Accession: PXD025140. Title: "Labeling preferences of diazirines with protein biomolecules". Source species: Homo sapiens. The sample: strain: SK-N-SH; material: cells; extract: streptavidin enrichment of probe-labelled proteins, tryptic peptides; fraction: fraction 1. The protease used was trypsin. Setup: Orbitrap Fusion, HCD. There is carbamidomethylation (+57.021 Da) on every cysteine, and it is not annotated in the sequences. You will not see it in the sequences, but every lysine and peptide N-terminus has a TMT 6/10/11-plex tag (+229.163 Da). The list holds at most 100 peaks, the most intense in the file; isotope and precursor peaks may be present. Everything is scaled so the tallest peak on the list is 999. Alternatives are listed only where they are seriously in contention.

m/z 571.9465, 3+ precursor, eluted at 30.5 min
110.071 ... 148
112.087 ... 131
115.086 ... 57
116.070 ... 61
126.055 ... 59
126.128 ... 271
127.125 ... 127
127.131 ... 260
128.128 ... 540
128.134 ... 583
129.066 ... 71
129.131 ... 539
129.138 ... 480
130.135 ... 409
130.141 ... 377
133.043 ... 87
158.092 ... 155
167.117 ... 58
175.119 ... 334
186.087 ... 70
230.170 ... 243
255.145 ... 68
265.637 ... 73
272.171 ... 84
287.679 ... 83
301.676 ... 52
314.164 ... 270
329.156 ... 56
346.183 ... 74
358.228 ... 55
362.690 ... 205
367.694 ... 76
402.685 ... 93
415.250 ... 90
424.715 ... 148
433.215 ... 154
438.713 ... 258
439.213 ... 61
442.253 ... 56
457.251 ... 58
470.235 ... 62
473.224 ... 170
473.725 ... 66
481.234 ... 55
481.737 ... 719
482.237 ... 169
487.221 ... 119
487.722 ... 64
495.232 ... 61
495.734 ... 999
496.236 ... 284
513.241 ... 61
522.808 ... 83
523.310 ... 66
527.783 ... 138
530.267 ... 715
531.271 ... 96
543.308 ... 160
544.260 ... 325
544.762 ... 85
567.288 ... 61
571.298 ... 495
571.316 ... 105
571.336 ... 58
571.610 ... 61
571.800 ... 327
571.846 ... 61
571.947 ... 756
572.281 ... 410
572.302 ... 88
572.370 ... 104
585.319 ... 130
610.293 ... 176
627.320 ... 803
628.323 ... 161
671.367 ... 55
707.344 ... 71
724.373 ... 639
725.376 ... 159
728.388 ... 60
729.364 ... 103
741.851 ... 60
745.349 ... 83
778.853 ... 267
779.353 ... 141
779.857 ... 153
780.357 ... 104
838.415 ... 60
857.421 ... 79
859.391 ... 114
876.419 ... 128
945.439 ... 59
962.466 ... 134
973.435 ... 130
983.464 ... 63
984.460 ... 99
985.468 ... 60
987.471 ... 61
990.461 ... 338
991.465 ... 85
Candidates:
* SRECNNPPPSGGGR: very high, 99%
Calculated mass: 1712.8216 Da; Backbone bonds with an ion: 9 of 13; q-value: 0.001; Source protein: Complement component C7 (C7, P10643); Position in protein: 520-533; Species: Homo sapiens; Neutral mass: 1712.818 Da; Order taken from the database: S1-E3, C4-N5
Labelled peaks: 495.734: b6^2 | 627.320: y7 | 571.947: precursor^3 | 530.267: y6 | 724.373: y8 | 128.134: reporter | 128.128: reporter | 129.131: reporter | 129.138: reporter | 572.281: precursor^3+i | 130.135: reporter | 130.141: reporter | 990.461: b6 | 175.119: y1 | 544.260: b7^2 | 496.236: b6^2+i | 126.128: reporter | 314.164: y7^2 | 127.131: reporter | 438.713: b5^2 | 230.170: intact tag | 362.690: y8^2 | 610.293: y7-NH3 | 628.323: y7+i | 725.376: y8+i | 158.092: y1-NH3 | 433.215: y5 | 962.466: a6 | 112.087: immonium R-NH3 | 585.319: b3-NH3 | 973.435: b6-NH3 | 876.419: b5 | 127.125: reporter | 487.221: b6-NH3^2 | 859.391: b5-NH3 | 531.271: y6+i | 133.043: immonium C(cam) | 544.762: b7^2+i | 991.465: b6+i | 745.349: b4-NH3 | 857.421: precursor^2 | 346.183: y4 | 265.637: y6^2 | 707.344: y8-NH3 | 487.722: b6-NH3^2+i | 513.241: y6-NH3 | 439.213: b5^2+i | 838.415: y9 | 741.851: b12^2 | 329.156: y4-NH3 | 301.676: b3^2